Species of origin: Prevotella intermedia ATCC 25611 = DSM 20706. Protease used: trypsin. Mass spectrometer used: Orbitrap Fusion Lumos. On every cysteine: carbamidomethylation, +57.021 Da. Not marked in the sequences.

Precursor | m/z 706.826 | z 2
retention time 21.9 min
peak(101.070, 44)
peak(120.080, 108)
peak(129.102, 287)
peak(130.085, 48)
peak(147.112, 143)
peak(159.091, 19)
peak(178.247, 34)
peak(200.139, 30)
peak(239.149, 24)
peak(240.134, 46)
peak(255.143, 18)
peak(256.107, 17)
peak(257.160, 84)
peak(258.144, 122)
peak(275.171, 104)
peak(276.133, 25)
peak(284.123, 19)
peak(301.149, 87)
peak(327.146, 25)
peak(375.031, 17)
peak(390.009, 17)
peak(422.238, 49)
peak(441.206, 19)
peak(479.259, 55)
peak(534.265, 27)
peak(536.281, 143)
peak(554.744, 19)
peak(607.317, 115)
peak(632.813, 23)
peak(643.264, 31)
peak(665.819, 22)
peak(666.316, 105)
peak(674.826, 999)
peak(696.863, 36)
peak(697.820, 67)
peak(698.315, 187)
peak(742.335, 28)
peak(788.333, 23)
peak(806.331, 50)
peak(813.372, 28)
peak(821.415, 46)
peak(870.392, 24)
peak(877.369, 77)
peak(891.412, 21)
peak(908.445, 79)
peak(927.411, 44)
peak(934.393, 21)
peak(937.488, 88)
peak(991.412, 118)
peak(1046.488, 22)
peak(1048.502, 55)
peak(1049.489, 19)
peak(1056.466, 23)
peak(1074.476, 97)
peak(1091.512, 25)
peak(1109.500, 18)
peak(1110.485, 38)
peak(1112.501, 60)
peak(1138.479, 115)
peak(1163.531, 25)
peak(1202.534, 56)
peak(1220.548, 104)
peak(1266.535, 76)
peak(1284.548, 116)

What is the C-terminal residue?
K (lysine).

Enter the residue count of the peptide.
Number of residues: 14.

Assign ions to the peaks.
147.112 [y1 +K] | 275.171 [y2 +Q] | 422.238 [y3 +F] | 479.259 [y4 +G] | 536.281 [y5 +G] | 607.317 [y6 +A] | 821.415 [y8 +DV] | 908.445 [y9 +S] | 1112.501 [y11 +GM(+15.99)] | 1284.548 [y13 +GD] | 301.149 [b3 +KGD] | 806.331 [b8] | 877.369 [b9 +A] | 934.393 [b10 +G] | 991.412 [b11 +G] | 1138.479 [b12 +F] | 1266.535 [b13 +Q] | 129.102 [y1-H2O] | 130.085 [y1-NH3] | 257.160 [y2-H2O] | 258.144 [y2-NH3] | 891.412 [y9-NH3] | 1048.502 [y11-CH4SO] | 1163.531 [y12-CH4SO] | 1220.548 [y13-CH4SO] | 284.123 [b3-NH3] | 441.206 [b5-CH4SO] | 643.264 [b7-CH4SO] | 742.335 [b8-CH4SO] | 813.372 [b9-CH4SO] | 870.392 [b10-CH4SO] | 927.411 [b11-CH4SO] | 1074.476 [b12-CH4SO] | 1202.534 [b13-CH4SO] | 1110.485 [a12] | 674.826 [parent-CH4SO++] | 697.820 [parent-H2O++] | 698.315 [parent-NH3++] | 276.133 [int(FQ)] | 101.070 [imm(Q)] | 120.080 [imm(F)]

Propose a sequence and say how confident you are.
KGDGM(+15.99)SDVAGGFQK
Chance of being right: 0.99